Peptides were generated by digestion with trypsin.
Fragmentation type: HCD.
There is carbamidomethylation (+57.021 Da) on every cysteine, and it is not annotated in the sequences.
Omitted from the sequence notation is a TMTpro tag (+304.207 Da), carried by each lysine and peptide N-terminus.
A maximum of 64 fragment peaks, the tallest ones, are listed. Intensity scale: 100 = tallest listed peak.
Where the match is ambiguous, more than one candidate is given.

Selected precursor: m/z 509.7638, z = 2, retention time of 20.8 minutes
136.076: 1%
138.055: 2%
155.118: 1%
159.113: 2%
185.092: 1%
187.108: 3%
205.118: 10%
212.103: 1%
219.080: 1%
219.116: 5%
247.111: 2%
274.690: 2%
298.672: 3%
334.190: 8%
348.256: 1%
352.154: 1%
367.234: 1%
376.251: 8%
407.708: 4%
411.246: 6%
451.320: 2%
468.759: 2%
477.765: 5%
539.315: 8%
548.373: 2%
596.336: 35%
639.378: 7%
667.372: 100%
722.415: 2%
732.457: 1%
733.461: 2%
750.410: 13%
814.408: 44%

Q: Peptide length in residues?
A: 7 residues long.

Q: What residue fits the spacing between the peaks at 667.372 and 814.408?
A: The residue matching the gap of 147.036 is methionine (M) with oxidation, residue mass 147.035.

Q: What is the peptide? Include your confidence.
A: AYGAM(+15.99)VS, probability 99%

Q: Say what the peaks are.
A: 136.076: Imm-Y, 187.108: y2-H2O, 205.118: y2, 219.080: internal AM(+15.99), 219.116: internal M(+15.99)V-CO, 247.111: internal M(+15.99)V, 348.256: a1, 352.154: y3, 376.251: b1, 477.765: p-CH4SO++, 539.315: b2, 596.336: b3, 639.378: a4, 667.372: b4, 750.410: b5-CH4SO, 814.408: b5

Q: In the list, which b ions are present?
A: b1, b2, b3, b4 and b5.

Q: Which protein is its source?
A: Serine/threonine-protein kinase mTOR (Mtor, Q9JLN9), residues 1586 to 1592.

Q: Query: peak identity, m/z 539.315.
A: The m/z 539.315 peak is b2, meaning the first 2 residues (AY), charge 1+.